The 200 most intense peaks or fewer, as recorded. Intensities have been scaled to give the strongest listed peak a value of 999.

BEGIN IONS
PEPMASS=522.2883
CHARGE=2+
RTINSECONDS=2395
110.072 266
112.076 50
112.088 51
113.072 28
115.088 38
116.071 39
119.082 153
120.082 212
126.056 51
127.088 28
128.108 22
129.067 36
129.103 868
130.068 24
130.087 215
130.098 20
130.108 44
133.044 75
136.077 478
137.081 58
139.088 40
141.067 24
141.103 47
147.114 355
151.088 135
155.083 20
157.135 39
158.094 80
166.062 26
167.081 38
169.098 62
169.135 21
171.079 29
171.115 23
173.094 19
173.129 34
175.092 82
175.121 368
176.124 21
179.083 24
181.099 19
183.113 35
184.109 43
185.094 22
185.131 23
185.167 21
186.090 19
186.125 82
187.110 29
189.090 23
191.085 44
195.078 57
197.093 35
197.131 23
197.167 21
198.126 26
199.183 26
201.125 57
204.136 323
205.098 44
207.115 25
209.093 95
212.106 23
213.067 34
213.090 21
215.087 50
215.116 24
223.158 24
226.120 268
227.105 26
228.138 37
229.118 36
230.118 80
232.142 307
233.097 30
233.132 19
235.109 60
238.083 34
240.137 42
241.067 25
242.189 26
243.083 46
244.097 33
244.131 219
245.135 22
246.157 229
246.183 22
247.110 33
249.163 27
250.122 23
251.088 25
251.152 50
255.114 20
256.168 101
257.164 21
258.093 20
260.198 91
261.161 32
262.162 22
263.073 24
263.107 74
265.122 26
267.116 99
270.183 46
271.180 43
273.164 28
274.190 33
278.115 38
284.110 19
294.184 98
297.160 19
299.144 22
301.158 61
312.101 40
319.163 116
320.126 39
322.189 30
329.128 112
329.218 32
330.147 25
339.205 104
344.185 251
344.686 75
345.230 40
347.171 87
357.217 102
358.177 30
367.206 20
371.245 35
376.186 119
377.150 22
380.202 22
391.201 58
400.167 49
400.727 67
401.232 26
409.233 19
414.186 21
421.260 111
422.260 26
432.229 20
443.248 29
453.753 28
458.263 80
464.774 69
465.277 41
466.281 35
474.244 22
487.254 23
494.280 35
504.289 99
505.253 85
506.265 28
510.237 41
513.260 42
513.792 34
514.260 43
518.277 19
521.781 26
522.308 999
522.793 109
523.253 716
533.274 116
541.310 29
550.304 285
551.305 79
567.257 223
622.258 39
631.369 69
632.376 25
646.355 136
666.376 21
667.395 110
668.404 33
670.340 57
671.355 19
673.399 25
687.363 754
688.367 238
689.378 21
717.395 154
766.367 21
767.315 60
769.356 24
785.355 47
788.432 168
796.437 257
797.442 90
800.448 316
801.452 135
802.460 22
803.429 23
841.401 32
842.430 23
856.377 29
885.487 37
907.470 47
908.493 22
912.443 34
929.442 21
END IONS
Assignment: DKIHEFVR
Reliability: 99%
Error: +5.8 ppm | Observed mass: 1042.562 Da
Peak identities:
| m/z | ion |
|---|---|
| 175.12 | y1 +R |
| 274.19 | y2 +V |
| 421.26 | y3 +F |
| 550.30 | y4 +E |
| 687.36 | y5 +H |
| 344.19 | y5++ |
| 800.45 | y6 +I |
| 400.73 | y6++ |
| 464.77 | y7++ +K |
| 244.13 | b2 +DK |
| 357.22 | b3 +I |
| 494.28 | b4 +H |
| 158.09 | y1-NH3 |
| 257.16 | y2-NH3 |
| 533.27 | y4-NH3 |
| 670.34 | y5-NH3 |
| 226.12 | b2-H2O |
| 227.11 | b2-NH3 |
| 339.21 | b3-H2O |
| 329.22 | a3 |
| 466.28 | a4 |
| 110.07 | imm H |
| 112.09 | imm R-NH3 |
| 120.08 | imm F |
| 176.12 | y1 M+1 |
| 245.14 | b2 M+1 |
| 344.69 | y5++ M+1 |
| 401.23 | y6++ M+1 |
| 422.26 | y3 M+1 |
| 465.28 | y7++ M+1 |
| 551.31 | y4 M+1 |
| 688.37 | y5 M+1 |
| 801.45 | y6 M+1 |
| 802.46 | y6 M+2 |

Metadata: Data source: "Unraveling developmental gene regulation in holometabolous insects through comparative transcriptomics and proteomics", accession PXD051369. The biological source of the sample is Bombyx mori. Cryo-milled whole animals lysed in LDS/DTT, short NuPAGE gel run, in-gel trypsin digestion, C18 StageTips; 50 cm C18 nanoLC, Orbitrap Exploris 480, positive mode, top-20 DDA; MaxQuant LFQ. Recorded for this sample: material: whole animal; time: egg, freshly laid (white); stage: egg. Proteolytic enzyme: trypsin. Setup: Orbitrap Exploris 480, HCD.